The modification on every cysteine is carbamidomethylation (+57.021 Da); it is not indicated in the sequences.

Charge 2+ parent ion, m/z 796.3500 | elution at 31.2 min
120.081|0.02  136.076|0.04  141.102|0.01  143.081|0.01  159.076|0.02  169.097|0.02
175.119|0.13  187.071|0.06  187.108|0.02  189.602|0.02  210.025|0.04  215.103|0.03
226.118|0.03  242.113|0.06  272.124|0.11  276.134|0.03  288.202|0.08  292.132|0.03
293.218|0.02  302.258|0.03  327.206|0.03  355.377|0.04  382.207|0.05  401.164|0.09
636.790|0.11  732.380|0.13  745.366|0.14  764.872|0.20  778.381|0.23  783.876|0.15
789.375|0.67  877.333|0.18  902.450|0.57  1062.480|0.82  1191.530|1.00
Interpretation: (fo)-SVGEECINEEELR
Confidence: fairly high
Modifications: formylation on the N-terminus
Calculated mass: 1590.6832 Da
Precursor mass error: +1.4 ppm
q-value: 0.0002
Observed mass: 1590.685 Da
Residues whose order the peaks leave open: S1-V2, N8-E11
Fragment annotation:
159.076,internal GE-CO
175.119,y_1
187.071,internal GE
187.108,a_2
215.103,b_2
272.124,b_3
288.202,y_2
401.164,b_4
789.375,y_6
902.450,y_7
1062.480,y_8
1191.530,y_9

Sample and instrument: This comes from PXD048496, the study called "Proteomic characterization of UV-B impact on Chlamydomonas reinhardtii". The sample derives from Chlamydomonas reinhardtii. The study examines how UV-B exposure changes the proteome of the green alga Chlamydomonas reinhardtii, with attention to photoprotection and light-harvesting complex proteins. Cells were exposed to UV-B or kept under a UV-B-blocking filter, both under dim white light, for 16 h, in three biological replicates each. The sample: material: cells, membrane-enriched pellet; treatment: UV-B; time: 16 h; medium: High Salt Medium. Proteolytic enzyme: trypsin. Acquisition instrument: Q Exactive HF.